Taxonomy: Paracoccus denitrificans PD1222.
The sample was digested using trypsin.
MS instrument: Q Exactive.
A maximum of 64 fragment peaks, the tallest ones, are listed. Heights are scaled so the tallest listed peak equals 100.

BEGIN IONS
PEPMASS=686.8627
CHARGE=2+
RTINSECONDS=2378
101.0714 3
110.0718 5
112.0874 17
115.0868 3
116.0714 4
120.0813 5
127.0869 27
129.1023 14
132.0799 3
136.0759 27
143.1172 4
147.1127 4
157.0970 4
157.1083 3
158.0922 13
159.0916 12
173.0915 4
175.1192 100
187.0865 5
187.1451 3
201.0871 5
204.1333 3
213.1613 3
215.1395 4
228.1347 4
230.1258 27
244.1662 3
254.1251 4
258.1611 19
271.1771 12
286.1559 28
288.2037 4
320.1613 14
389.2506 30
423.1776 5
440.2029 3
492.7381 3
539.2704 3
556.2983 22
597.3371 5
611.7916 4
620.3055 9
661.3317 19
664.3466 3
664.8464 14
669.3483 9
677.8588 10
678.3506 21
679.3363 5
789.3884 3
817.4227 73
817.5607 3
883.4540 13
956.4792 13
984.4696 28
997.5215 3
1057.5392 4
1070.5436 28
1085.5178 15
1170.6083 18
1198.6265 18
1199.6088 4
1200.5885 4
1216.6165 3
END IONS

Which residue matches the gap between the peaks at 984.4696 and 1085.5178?
The spacing comes out at 101.0482. That corresponds to threonine (T), residue mass 101.0477.

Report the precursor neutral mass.
1371.711 Da [(m/z − 1.00728) × 2].

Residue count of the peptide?
11 residues in total.

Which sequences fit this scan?
VWNRPMAETLR
Estimated probability: 0.99

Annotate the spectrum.
175.12 -> y1, 288.20 -> y2, 389.25 -> y3, 817.42 -> y7, 286.16 -> b2, 556.30 -> b4, 984.47 -> b8, 492.74 -> b8 2+, 1085.52 -> b9, 157.11 -> y1-H2O, 158.09 -> y1-NH3, 271.18 -> y2-NH3, 1070.54 -> y9-NH3, 539.27 -> b4-NH3, 258.16 -> a2, 956.48 -> a8, 677.86 -> prec-H2O 2+, 678.35 -> prec-NH3 2+, 173.09 -> internal AE-CO, 187.15 -> internal TL-CO, 201.09 -> internal AE, 215.14 -> internal TL, 112.09 -> R-NH3 immonium, 159.09 -> W immonium